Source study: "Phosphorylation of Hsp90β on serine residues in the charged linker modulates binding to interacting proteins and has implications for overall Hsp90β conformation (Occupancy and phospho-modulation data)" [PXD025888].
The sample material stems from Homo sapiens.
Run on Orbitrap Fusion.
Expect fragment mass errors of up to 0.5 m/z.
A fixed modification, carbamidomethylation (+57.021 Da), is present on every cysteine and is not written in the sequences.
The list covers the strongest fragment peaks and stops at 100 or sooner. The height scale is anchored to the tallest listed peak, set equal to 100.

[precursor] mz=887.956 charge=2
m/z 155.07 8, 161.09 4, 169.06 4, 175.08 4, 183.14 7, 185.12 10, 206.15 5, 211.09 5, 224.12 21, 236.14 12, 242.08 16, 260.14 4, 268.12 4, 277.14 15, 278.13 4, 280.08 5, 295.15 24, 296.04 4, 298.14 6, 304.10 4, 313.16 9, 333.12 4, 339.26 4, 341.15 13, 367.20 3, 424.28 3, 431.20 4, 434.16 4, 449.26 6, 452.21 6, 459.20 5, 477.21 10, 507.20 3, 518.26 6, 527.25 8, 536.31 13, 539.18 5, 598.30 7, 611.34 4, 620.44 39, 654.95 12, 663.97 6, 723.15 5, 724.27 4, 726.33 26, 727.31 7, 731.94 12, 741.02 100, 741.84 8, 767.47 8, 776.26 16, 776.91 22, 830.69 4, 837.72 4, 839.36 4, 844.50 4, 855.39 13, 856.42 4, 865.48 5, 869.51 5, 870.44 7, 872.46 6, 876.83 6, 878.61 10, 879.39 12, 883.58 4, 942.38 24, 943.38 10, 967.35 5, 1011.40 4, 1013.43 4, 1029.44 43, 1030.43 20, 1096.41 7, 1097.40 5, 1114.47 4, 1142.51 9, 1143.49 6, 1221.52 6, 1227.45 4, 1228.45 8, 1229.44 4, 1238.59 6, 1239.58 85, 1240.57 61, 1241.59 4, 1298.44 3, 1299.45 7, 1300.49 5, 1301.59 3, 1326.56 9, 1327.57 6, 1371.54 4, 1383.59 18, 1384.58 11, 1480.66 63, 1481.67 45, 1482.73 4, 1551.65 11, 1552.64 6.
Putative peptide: SK(+8)APGSPLSSEGAAGEGVR(+10)
Confidence in the match: 0.99
Competing matches: none
Modifications: a heavy SILAC label on K2 and a heavy SILAC label on R19
Molecular formula: C60[13C]12H121N17[15N]6O28
Bonds covered: 15 of 18
Species: Homo sapiens
Neutral mass: 1773.897 Da
Order not fixed by the main ion series: G12-A13, G15-E16, G17-V18
Peaks accounted for: y1 = 185.12, b2-H2O = 206.15, b2 = 224.12, b3-H2O = 277.14, b3 = 295.15, y3 = 341.15, b5-H2O = 431.20, b5 = 449.26, y4-H2O = 452.21, b6-H2O = 518.26, y5 = 527.25, b6 = 536.31, y6 = 598.30, y13++ = 620.44, y14-H2O++ = 654.95, y14++ = 663.97, y8 = 726.33, y8 13C = 727.31, y16-H2O++ = 731.94, y16++ = 741.02, y17++ = 776.26, y18++ = 844.50, y9 = 855.39, y9 13C = 856.42, y10 = 942.38, y10 13C = 943.38, y11-H2O = 1011.40, y11 = 1029.44, y11 13C = 1030.43, y12 = 1142.51, y12 13C = 1143.49, y13-H2O = 1221.52, y13 = 1239.58, y13 13C = 1240.57, y14 = 1326.56, y14 13C = 1327.57, y15 = 1383.59, y15 13C = 1384.58, y16 = 1480.66, y16 13C = 1481.67, y17 = 1551.65, y17 13C = 1552.64